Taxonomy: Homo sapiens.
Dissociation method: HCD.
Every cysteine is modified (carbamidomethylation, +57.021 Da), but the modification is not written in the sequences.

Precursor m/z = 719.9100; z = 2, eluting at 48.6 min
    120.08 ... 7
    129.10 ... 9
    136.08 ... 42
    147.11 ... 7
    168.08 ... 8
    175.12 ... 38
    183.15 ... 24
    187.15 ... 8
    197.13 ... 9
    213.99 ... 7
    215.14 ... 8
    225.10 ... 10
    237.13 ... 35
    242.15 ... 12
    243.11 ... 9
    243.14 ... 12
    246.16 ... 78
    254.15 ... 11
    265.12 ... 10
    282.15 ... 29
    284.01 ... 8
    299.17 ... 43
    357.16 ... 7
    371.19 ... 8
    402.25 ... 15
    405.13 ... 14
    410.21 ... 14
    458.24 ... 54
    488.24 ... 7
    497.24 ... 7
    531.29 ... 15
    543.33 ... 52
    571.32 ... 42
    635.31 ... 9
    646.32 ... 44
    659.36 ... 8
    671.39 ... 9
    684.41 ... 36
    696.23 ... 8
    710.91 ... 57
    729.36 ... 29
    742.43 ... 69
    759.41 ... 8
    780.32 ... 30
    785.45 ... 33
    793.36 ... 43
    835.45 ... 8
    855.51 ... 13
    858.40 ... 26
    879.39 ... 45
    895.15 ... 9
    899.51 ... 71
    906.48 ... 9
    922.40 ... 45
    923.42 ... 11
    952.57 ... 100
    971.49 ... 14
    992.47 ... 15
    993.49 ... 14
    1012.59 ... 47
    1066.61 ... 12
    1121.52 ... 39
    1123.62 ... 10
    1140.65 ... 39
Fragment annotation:
- 175.12: y1 +R
- 246.16: y2 +A
- 458.24: y4 +PD
- 571.32: y5 +L
- 684.41: y6 +I
- 899.51: y8 +NT
- 1012.59: y9 +L
- 1140.65: y10 +Q
- 299.17: b3 +QGI
- 1123.62: y10-NH3
- 168.08: b2-H2O
- 282.15: b3-NH3
- 410.21: b4-NH3
- 710.91: precursor-H2O 2+
Proposed sequence: QGIQLNTILPDAR
Estimated probability: 99%
Modifications: none; Precursor error: +8.0 ppm; Explained intensity: 36%; Protein: Lysosome-associated membrane glycoprotein 1 (LAMP1, P11279); Protein positions: 302-314; Observed mass: 1437.805 Da